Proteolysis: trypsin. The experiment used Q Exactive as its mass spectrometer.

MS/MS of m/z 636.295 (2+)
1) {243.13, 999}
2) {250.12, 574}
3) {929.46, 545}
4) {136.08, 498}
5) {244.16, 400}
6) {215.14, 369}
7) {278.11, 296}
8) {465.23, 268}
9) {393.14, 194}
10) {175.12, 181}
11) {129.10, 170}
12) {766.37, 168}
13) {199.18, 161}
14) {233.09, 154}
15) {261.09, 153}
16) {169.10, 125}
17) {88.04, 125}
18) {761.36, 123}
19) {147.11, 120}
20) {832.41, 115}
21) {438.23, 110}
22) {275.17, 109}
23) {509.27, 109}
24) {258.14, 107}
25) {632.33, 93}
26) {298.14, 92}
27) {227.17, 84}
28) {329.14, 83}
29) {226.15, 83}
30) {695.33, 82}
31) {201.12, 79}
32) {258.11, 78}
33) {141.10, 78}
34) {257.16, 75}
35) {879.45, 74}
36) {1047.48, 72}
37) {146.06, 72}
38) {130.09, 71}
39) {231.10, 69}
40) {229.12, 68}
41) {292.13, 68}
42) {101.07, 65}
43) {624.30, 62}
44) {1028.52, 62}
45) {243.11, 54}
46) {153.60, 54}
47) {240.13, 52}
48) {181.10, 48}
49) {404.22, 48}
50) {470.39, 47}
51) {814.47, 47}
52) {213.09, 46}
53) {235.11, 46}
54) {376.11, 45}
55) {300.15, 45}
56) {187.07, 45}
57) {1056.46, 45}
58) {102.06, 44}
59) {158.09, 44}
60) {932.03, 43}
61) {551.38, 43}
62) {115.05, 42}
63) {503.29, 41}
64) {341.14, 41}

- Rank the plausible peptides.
  NYDIAADAYQK (secure, 99%)

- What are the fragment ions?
  88.04: imm D, 101.07: imm Q, 129.10: y1-H2O, 130.09: y1-NH3, 136.08: imm Y, 147.11: y1, 250.12: a2, 257.16: y2-H2O, 258.11: int(AAD), 258.14: y2-NH3, 261.09: b2-NH3, 275.17: y2, 278.11: b2, 300.15: int(DIA), 329.14: int(AADA), 376.11: b3-NH3, 393.14: b3, 438.23: y3, 509.27: y4, 624.30: y5, 695.33: y6, 766.37: y7, 879.45: y8

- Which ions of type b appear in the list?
  b2 and b3.

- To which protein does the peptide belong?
  Uncharacterized protein (NITMOv2_0210, A0A0K2G711), residues 239 to 249.

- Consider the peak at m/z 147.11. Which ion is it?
  m/z 147.11 is y1: the last residue (K), charge 1+.